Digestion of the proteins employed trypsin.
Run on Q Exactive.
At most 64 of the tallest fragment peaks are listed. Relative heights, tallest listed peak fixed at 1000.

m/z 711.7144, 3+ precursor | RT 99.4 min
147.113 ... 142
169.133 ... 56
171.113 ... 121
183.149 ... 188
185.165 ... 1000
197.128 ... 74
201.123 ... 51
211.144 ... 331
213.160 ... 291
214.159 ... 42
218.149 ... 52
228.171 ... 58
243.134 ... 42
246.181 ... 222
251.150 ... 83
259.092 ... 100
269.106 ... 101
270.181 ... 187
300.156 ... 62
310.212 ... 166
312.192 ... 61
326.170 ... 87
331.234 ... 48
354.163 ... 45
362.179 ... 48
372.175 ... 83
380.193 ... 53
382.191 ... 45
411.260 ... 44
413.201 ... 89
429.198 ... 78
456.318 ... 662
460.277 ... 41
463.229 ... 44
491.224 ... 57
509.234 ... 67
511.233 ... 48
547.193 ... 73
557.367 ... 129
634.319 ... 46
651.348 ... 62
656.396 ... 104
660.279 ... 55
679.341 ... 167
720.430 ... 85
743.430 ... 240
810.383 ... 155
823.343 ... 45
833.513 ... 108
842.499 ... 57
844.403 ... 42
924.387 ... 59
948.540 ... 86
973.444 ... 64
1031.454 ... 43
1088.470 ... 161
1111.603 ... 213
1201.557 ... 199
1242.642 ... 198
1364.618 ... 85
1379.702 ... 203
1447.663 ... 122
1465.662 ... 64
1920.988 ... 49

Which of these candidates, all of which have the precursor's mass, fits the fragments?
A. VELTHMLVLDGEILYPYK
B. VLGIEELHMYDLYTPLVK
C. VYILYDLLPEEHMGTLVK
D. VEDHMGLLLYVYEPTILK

Chosen: B (VLGIEELHMYDLYTPLVK). Compare the matched b and y ions: 1 for A, 13 for B, 2 for C and 1 for D.

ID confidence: 99%
Fragment ions:
mz,ion
147.113,y1
171.113,int LG
183.149,int PL-28
185.165,a2
211.144,int PL
213.160,b2
228.171,y2-18
243.134,int IE
246.181,y2
251.150,int LH
259.092,int EE
269.106,int HM
270.181,b3
300.156,int GIE
310.212,int PLV
312.192,int TPL
354.163,int IEE-18
362.179,int ELH-18
372.175,int IEE
380.193,int ELH
382.191,int LHM
411.260,int TPLV
429.198,int GIEE
456.318,y4
509.234,int EELH
511.233,int ELHM
547.193,int HMYD
557.367,y5
720.430,y6
833.513,y7
948.540,y8
1111.603,y9
1242.642,y10
1379.702,y11
1920.988,y16